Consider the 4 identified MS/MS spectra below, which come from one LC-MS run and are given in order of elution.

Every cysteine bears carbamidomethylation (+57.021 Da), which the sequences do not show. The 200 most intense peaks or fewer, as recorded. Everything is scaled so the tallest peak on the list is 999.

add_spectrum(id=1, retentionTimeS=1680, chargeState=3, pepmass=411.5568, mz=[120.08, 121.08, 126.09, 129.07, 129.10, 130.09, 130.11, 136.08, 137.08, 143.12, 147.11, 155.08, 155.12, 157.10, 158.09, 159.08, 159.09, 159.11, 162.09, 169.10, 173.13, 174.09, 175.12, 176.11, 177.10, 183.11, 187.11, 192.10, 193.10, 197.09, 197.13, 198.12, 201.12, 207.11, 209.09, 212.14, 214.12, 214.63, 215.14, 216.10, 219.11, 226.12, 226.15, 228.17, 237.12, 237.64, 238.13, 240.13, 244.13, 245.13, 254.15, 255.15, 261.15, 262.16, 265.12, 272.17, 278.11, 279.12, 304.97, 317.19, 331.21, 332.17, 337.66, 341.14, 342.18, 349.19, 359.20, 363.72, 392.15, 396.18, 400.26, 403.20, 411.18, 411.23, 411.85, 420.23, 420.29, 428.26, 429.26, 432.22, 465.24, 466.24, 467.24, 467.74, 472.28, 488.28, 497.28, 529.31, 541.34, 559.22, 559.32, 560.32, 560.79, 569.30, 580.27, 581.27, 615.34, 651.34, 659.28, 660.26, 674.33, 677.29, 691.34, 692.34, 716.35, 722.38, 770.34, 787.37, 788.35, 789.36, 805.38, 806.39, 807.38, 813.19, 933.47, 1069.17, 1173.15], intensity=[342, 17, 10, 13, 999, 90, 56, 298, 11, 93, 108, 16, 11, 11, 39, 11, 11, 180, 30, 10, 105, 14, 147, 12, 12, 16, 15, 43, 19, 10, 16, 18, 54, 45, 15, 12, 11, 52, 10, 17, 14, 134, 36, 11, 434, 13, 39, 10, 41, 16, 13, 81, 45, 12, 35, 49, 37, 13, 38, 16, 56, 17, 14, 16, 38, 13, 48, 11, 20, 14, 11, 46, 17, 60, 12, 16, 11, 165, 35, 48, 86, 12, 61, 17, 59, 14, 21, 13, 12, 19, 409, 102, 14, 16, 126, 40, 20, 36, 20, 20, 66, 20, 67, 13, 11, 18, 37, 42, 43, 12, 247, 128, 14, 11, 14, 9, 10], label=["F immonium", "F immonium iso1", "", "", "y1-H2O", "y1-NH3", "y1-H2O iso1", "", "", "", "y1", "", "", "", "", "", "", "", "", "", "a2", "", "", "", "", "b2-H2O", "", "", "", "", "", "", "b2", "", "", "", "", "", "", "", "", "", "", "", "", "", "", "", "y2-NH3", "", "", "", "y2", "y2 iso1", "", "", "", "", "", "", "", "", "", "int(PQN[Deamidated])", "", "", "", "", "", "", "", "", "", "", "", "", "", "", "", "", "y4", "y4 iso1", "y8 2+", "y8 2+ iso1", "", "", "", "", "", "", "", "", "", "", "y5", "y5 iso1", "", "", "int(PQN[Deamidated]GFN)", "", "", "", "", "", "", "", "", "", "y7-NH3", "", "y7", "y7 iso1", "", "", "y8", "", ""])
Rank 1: ISVKPQN[Deamidated]GFNK [0.99]

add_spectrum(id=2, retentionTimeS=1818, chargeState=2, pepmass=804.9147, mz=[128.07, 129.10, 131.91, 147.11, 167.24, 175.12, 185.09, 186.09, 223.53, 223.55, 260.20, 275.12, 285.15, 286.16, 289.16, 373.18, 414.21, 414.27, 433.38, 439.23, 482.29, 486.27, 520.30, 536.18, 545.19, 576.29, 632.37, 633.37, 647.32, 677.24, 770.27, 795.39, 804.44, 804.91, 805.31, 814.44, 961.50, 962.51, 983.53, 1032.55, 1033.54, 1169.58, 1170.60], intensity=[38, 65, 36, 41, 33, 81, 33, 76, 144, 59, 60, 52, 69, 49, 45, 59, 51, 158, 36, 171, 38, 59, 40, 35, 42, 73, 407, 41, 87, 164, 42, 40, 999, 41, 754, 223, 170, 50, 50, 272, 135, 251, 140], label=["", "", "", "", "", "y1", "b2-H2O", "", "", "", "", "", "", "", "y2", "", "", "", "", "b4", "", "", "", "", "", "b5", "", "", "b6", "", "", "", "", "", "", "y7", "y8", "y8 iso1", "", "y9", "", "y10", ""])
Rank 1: TTVHHAFPVVTENR at M+1 [0.90]

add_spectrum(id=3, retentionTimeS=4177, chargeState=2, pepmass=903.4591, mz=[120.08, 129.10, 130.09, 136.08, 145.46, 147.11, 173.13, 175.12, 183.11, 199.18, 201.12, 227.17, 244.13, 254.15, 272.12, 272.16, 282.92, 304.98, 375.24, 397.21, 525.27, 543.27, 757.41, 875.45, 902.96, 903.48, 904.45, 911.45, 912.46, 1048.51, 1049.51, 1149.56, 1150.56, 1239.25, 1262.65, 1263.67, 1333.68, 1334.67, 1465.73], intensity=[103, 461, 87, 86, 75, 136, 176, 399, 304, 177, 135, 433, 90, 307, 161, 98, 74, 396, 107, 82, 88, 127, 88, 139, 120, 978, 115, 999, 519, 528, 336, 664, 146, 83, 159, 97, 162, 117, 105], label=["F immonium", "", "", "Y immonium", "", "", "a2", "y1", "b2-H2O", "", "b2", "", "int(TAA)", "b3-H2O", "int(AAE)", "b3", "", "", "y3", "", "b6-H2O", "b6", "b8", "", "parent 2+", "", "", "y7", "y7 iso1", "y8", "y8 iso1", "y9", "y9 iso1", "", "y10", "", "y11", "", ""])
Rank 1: VTAAEALTHPYFESLR at M+1 [0.99]

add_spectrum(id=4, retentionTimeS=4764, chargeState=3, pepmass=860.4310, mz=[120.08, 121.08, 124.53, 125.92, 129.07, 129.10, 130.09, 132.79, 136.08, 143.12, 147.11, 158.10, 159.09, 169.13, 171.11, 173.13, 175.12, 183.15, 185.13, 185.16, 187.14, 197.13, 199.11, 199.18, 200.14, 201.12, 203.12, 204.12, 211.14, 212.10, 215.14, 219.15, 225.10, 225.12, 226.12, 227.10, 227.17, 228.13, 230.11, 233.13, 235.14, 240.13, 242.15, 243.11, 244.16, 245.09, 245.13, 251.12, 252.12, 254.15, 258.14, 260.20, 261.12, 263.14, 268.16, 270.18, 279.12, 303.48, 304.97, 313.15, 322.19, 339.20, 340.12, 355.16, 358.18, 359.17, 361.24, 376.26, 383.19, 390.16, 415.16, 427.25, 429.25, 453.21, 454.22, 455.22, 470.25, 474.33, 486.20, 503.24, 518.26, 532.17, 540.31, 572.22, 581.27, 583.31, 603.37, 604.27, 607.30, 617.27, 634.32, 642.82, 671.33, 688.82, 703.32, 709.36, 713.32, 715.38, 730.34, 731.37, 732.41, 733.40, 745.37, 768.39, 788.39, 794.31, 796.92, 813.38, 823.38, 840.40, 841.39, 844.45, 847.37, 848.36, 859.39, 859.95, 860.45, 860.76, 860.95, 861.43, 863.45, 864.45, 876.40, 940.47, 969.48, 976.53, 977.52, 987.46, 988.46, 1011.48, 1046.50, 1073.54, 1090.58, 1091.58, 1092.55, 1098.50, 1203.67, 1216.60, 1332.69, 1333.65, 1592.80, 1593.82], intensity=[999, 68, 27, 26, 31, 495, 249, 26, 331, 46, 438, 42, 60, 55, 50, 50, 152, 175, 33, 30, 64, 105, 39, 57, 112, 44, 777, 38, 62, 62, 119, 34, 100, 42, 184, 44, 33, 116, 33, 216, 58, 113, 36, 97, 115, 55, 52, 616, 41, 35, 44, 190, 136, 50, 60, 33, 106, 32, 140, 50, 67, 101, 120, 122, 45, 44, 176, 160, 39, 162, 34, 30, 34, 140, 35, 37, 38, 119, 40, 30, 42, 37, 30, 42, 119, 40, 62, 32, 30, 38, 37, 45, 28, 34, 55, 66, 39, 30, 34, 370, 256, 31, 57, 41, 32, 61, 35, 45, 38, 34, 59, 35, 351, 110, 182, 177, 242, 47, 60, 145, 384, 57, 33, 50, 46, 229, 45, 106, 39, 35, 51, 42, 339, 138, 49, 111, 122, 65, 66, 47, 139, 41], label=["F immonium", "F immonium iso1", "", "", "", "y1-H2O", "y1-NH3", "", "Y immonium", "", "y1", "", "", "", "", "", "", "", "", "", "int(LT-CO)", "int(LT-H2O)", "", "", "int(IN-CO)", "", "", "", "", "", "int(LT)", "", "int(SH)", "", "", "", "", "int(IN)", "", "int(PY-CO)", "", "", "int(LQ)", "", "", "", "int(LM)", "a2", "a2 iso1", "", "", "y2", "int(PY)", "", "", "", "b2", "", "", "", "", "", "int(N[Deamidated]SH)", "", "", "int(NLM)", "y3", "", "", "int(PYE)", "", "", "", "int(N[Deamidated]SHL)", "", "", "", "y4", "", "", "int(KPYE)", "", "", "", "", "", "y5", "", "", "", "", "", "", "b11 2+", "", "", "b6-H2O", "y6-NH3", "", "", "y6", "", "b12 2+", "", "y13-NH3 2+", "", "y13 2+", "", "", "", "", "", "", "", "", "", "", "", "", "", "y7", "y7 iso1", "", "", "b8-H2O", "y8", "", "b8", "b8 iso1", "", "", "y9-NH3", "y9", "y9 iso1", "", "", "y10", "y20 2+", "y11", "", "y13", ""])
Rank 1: FMN[Deamidated]SHLQKPYEINLMEELTLK [0.95]

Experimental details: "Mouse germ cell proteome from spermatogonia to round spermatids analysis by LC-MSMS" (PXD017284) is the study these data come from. The specimen is from Mus musculus. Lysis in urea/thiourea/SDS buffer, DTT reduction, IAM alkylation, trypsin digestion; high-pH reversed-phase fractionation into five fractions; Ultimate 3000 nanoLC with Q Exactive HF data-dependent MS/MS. Recorded for this sample: material: male germ cells; fraction: fraction 3. Digestion was done with trypsin. Run on Q Exactive HF, fragmented with HCD.